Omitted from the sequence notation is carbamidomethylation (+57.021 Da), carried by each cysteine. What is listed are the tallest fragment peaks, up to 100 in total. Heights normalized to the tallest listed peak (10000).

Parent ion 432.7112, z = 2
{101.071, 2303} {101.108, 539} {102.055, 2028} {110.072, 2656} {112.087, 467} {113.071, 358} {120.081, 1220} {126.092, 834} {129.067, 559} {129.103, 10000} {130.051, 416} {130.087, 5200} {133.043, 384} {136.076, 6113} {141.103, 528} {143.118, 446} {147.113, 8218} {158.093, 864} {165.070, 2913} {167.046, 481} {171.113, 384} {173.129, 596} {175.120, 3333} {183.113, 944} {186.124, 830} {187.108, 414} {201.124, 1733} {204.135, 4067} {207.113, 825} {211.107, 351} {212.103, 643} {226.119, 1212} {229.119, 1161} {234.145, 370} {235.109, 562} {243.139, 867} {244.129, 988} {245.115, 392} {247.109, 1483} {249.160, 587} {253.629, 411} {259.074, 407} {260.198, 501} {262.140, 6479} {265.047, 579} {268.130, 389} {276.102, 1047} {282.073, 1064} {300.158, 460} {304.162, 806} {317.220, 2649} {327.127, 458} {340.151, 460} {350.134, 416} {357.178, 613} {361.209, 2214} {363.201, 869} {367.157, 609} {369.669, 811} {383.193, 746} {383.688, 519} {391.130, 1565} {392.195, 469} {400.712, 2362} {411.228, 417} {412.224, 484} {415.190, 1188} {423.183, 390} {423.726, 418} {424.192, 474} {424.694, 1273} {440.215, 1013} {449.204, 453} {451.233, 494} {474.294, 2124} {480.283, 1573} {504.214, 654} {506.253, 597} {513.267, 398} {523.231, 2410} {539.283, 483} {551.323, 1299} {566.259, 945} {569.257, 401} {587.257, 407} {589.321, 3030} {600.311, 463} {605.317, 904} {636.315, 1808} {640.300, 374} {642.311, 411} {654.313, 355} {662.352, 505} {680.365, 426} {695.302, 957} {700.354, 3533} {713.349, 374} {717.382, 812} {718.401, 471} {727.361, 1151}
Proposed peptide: M[+15.9949]QDIVDK
Confidence: 50%
Other possibilities: M[+15.9949]QDLVDK, probability 50%
The sequence fits with Ile and with Leu.
Measured neutral mass: 863.408 Da
Matched peaks, taking the likeliest candidate:
immonium Q: 101.071
immonium K: 101.108
y1-H2O: 129.103
y1-NH3: 130.087
y1: 147.113
b2-CH4SO: 212.103
y2-H2O: 244.129
y2-NH3: 245.115
b2-NH3: 259.074
y2: 262.140
b2: 276.102
internal-QDI: 357.178
y3: 361.209
b3: 391.130
p-CH4SO(2+): 400.712
b4-CH4SO: 440.215
y4: 474.294
b4: 504.214
b5-CH4SO: 539.283
y5: 589.321
b6-CH4SO: 654.313
y6-NH3: 700.354
y6: 717.382

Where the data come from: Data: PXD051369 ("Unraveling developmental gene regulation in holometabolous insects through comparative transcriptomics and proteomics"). Taxonomy: Bombyx mori. Experimental condition: material: whole animal; time: pupa, day 3 post-pupation; stage: pupa. The protease used was trypsin. MS2 spectra: HCD, acquired on Orbitrap Exploris 480.